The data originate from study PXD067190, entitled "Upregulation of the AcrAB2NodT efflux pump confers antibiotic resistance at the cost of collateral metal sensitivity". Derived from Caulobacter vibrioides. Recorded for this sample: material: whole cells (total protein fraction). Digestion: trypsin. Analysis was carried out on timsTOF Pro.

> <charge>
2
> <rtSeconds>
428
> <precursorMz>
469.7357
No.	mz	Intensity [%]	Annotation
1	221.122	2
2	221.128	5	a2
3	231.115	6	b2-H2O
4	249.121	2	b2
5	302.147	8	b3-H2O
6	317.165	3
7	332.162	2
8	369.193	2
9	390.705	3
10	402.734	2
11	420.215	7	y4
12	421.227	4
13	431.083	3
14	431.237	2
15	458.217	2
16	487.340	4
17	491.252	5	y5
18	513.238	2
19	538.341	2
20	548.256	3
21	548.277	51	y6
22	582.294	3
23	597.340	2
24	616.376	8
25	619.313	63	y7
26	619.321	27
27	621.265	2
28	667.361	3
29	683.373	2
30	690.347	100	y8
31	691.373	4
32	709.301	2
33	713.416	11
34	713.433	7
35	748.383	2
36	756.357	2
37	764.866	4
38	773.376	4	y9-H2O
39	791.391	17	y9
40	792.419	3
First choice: FTAAGASTGR [0.99]
Formula: C39H63N13O14; Precursor mass error: -5.2 ppm; Intensity explained: 69%; Bond coverage: 6 of 9